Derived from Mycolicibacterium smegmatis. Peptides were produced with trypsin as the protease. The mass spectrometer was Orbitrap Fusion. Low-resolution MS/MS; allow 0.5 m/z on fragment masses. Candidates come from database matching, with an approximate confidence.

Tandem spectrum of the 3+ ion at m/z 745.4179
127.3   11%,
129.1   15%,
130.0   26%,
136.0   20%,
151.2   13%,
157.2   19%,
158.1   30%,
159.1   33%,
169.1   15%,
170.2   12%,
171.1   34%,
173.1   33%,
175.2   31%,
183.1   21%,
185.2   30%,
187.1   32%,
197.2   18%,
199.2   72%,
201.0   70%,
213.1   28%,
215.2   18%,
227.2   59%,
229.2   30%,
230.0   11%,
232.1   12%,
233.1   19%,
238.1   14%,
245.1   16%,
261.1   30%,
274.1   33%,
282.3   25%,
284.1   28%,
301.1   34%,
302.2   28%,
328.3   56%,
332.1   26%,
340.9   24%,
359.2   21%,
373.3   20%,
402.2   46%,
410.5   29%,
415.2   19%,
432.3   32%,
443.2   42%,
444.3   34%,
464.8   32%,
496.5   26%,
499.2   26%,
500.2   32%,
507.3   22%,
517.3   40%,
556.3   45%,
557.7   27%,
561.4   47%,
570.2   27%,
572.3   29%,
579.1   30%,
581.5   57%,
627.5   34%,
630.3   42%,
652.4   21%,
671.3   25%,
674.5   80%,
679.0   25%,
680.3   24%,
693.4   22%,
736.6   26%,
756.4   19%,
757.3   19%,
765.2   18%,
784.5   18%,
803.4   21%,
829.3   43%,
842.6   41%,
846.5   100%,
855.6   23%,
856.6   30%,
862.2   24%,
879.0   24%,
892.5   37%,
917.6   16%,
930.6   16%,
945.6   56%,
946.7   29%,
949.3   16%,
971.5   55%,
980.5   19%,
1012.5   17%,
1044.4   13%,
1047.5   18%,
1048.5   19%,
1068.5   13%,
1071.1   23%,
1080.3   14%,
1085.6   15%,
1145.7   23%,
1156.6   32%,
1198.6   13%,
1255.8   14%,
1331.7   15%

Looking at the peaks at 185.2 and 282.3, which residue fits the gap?
The spacing comes out at 97.1. That corresponds to proline (P), residue mass 97.1.

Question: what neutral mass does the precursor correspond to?
Applying (m/z − 1.00728) × 3 yields 2233.232 Da.

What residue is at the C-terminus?
Arginine, symbol R.

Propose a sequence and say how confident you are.
ALPVIAEAVGDQVEVLLDGGIR, probability 99%

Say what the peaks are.
a2 or y1-H2O at 157.2; y3^2 at 173.1; y1 at 175.2; b2 at 185.2; b3 at 282.3; y4 at 402.2; y5-H2O at 499.2; y5 at 517.3; y6 at 630.3; b8 at 765.2; y8 at 842.6; b9-H2O at 846.5; b19^2 at 945.6; y9 at 971.5; y11 at 1198.6

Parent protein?
Pre-mycofactocin synthase (mftD, A0QSB9), residues 295 to 316 (not unique: other genes encoding it, 1).

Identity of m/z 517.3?
The peak at m/z 517.3 comes from y5, that is, the last 5 residues (DGGIR), charge 1+.